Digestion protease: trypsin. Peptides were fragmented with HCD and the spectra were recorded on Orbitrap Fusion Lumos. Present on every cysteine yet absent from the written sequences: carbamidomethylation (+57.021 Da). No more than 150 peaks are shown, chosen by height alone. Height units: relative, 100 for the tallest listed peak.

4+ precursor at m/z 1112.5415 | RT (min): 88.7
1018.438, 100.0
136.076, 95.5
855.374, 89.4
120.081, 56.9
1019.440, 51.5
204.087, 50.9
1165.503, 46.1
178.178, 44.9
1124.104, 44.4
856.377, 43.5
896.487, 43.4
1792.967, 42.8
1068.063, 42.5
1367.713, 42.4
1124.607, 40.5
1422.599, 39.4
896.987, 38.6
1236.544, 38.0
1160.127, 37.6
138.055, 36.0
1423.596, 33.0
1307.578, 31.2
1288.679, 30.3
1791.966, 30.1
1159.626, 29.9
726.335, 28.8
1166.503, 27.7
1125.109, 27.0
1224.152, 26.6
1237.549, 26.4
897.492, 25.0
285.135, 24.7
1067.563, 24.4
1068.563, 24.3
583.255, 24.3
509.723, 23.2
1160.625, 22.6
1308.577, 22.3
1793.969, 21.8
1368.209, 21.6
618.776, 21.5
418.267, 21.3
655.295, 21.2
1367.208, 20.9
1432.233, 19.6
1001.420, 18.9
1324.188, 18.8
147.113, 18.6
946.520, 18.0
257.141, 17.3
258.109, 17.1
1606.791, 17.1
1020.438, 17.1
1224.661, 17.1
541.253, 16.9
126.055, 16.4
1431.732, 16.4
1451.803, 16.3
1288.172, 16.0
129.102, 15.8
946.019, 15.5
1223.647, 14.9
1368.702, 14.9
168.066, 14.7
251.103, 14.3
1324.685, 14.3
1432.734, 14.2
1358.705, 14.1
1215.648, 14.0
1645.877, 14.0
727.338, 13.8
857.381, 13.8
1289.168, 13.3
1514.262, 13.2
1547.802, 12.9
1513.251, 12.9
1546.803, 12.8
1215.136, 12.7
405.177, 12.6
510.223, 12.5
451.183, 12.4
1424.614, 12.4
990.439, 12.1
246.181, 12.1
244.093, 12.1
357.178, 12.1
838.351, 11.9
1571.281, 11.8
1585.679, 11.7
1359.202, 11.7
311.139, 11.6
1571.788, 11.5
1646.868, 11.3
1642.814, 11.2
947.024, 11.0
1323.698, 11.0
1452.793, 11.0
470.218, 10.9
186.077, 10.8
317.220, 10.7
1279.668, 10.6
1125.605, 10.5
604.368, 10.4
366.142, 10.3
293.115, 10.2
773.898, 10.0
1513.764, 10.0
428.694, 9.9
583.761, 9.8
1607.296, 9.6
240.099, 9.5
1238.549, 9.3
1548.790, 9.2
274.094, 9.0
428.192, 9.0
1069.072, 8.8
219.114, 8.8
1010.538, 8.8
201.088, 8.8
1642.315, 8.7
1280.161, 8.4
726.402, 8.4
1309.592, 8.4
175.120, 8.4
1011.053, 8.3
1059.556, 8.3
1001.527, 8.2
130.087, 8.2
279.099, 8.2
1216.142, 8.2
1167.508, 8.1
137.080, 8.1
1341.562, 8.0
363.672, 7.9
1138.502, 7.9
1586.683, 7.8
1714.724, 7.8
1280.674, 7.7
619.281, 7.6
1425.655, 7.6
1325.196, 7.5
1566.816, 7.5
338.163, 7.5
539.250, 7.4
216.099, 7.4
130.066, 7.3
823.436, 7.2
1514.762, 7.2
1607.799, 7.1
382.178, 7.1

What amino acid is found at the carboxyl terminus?
K (lysine).

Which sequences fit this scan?
HFANANAEYFAADYESAEQALNEVPKDLNRYTAESVTAVK
Match confidence: 0.99

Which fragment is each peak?
1018.438 (b9+), 136.076 (imm(Y)), 855.374 (b8+), 120.081 (imm(F)), 1019.440 (b9+ isotope), 1165.503 (b10+), 1124.104 (y20++), 856.377 (b8+ isotope), 896.487 (y16++), 1792.967 (y16+ isotope), 1068.063 (y19++ isotope), 1367.713 (y25++ isotope), 1124.607 (y20++ isotope), 1422.599 (b13+), 896.987 (y16++ isotope), 1236.544 (b11+), 1160.127 (y21++ isotope), 1423.596 (b13+ isotope), 1307.578 (b12+), 1288.679 (y23++ isotope), 1791.966 (y16+), 1159.626 (y21++), 726.335 (b7+), 1166.503 (b10+ isotope), 1125.109 (y20++ 2nd isotope), 1224.152 (y22++ isotope), 1237.549 (b11+ isotope), 897.492 (y16++ 2nd isotope), 285.135 (b2+), 1067.563 (y19++), 1068.563 (y19++ 2nd isotope), 583.255 (b10++), 509.723 (b9++), 1160.625 (y21++ 2nd isotope), 1308.577 (b12+ isotope), 1793.969 (y16+ 2nd isotope), 1368.209 (y25++ 2nd isotope), 618.776 (b11++), 418.267 (y4+), 655.295 (b6+), 1367.208 (y25++), 1432.233 (y26++ isotope), 1001.420 (b18++), 1324.188 (y24++ isotope), 147.113 (y1+), 946.520 (y17++ isotope), 257.141 (a2+), 258.109 (internal EQ), 1020.438 (b9+ 2nd isotope), 1224.661 (y22++ 2nd isotope), 541.253 (b5+), 1431.732 (y26++), 1451.803 (y13+), 1288.172 (y23++), 129.102 (y1-H2O+), 946.019 (y17++), 1223.647 (y22++), 1368.702 (y25++ 3rd isotope), 251.103 (internal DY-CO), 1324.685 (y24++ 2nd isotope), 1432.734 (y26++ 2nd isotope), 1358.705 (y25-NH3++), 1215.648 (y22-NH3++ isotope), 727.338 (b7+ isotope), 857.381 (b8+ 2nd isotope), 1514.262 (y27++ 2nd isotope), 1513.251 (y27++), 1215.136 (y22-NH3++), 405.177 (internal FAAD), 510.223 (b9++ isotope), 451.183 (internal YESA), 990.439 (a9+), 246.181 (y2+), 244.093 (internal NE), 357.178 (internal LNE), 838.351 (b8-NH3+), 1585.679 (b14+), 1359.202 (y25-NH3++ isotope), 311.139 (internal YF), 947.024 (y17++ 2nd isotope), 1323.698 (y24++), 470.218 (b4+), 317.220 (y3+), 1279.668 (y23-NH3++), 1125.605 (y20++ 3rd isotope), 604.368 (y6+), 293.115 (internal EY), 1513.764 (y27++ isotope), 583.761 (b10++ isotope), 240.099 (internal EQ-H2O), 1238.549 (b11+ 2nd isotope), 428.192 (b8++), 1069.072 (y19++ 3rd isotope), 219.114 (internal FA), 1010.538 (y18++), 201.088 (internal AE), 1280.161 (y23-NH3++ isotope), 726.402 (y13++), 1001.527 (y18-H2O++), 130.087 (y1-NH3+), 279.099 (internal DY), 1216.142 (y22-NH3++ 2nd isotope), 1167.508 (b10+ 2nd isotope), 137.080 (imm(Y) isotope), 363.672 (b7++), 1586.683 (b14+ isotope), 1714.724 (b15+), 1280.674 (y23-NH3++ 2nd isotope), 619.281 (b11++ isotope), 1325.196 (y24++ 3rd isotope), 1566.816 (y14+), 338.163 (b3-H2O+), 216.099 (internal NE-CO), 1514.762 (y27++ 3rd isotope), 382.178 (internal YFA)

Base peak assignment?
At m/z 1018.438: b9+, corresponding to the first 9 residues (HFANANAEY), charge 1+.